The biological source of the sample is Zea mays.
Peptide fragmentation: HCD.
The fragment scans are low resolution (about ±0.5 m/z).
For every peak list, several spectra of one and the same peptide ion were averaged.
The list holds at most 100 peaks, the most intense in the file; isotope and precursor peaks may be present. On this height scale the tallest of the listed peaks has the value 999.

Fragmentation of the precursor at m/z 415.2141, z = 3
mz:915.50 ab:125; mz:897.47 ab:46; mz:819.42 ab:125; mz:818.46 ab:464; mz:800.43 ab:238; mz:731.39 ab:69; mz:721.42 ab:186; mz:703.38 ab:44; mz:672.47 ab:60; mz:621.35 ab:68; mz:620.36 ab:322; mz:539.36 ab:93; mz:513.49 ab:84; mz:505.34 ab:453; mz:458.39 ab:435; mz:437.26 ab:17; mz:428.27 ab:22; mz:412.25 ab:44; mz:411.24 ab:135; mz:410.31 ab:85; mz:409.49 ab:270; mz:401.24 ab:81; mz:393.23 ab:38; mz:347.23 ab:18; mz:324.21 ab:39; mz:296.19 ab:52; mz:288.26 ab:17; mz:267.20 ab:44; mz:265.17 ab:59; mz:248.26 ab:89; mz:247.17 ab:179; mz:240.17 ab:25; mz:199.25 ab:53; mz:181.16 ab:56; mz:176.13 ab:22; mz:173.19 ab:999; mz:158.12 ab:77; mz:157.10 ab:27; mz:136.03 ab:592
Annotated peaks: 505.34 is y4, 620.36 is y5 +D, 721.42 is y6 +T, 818.46 is y7 +P, 915.50 is y8 +P, 458.39 is y8++, 157.10 is y1-H2O, 158.12 is y1-NH3, 703.38 is y6-H2O, 800.43 is y7-H2O, 897.47 is y8-H2O, 513.49 is y9-H2O++, 173.19 is a2, 621.35 is y5 isotope, 819.42 is y7 isotope
Call: SLKPPTDSNER
ID confidence: confident
Molecular formula: C51H86N16O20
Matched intensity: 63%
Order not shown by the fragments: S1-K3, S8-R11